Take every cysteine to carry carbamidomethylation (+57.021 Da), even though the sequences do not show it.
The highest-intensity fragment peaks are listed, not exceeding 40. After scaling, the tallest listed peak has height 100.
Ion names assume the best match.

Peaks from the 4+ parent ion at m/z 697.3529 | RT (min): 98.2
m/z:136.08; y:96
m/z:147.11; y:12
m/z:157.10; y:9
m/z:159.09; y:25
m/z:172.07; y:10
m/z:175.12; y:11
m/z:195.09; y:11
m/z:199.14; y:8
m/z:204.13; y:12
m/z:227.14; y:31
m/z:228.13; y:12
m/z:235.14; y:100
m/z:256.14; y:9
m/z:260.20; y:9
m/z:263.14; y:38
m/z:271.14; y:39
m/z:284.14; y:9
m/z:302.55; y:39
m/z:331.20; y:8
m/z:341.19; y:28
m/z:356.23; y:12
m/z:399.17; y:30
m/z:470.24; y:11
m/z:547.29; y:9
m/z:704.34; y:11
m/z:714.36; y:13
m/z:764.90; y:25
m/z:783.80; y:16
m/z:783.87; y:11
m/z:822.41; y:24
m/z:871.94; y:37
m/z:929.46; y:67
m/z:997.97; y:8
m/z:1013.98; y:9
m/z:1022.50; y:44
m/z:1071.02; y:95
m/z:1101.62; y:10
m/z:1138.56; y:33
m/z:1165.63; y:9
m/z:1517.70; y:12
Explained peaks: 147.11 = y1 +K; 204.13 = y2 +G; 341.19 = y3 +H; 470.24 = y4 +E; 704.34 = y6 +FS; 764.90 = y13^2+; 822.41 = y14^2+ +D; 871.94 = y15^2+ +V; 929.46 = y16^2+ +D; 1022.50 = y17^2+ +W; 1071.02 = y18^2+ +P; 714.36 = y18^3+; 263.14 = b2 +VY; 1013.98 = y17-NH3^2+; 235.14 = a2; 157.10 = internal VG; 172.07 = internal GN; 195.09 = internal HG; 228.13 = internal NL; 256.14 = internal PW-CO; 271.14 = internal VGN; 284.14 = internal PW; 399.17 = internal PWD; 136.08 = Imm-Y; 159.09 = Imm-W
What it could be:
  VYVGNLPWDVDNARLEQIFSEHGK (0.99)
PTMs: none
Molecular formula: C126H188N34O38
Share of listed intensity explained: 77%
Bonds covered: 12 of 23
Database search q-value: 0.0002
Protein match: RRM domain-containing protein (KK1_011575, A0A151TE70)
Precursor neutral mass: 2785.382 Da
Order taken from the database: V1-Y2, V3-L6, N12-I18, F19-S20

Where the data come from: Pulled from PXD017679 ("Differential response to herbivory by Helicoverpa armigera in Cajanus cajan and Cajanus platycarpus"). Taxonomy: Cajanus cajan. Sample details: material: leaf. Protein digestion was performed with trypsin. Acquisition instrument: Q Exactive HF.